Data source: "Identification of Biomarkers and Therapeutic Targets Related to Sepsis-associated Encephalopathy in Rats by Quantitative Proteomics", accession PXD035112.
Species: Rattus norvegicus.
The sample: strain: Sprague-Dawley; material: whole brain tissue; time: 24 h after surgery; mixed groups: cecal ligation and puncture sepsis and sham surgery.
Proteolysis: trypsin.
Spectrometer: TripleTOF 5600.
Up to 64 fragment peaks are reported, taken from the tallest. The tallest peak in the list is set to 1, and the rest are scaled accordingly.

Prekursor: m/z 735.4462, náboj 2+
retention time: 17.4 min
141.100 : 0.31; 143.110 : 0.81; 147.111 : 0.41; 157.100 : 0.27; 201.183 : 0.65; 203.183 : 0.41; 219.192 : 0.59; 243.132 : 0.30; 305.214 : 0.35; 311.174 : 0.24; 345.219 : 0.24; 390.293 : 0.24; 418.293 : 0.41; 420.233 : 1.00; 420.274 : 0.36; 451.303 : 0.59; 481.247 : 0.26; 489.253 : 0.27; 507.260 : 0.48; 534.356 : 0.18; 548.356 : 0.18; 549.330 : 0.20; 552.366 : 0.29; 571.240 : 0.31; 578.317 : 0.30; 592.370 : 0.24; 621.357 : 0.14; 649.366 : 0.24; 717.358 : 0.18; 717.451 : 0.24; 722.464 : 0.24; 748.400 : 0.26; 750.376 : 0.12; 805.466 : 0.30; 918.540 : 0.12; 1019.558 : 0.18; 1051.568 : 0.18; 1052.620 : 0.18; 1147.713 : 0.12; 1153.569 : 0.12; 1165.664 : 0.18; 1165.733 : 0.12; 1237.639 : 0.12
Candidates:
* [+304.2054]-IC[+57.0215]AVGITK[+304.2054] [secure]
Mods: an iTRAQ 8-plex tag on the N-terminus, carbamidomethylation on C2 and an iTRAQ 8-plex tag on K8
Calculated mass: 1468.8897 Da
Precursor error: -8.1 ppm
Source protein: Exportin-2 (Cse1l, A0ABK0L107)
Organism: Rattus norvegicus
Measured neutral mass: 1468.878 Da
Interpreted peaks:
552.366  y2+
722.464  y4+
1052.620  y7+
418.293  b1+
578.317  b2+
649.366  b3+
805.466  b5+
918.540  b6+
534.356  y2-H2O+
621.357  a3+
305.214  intact tag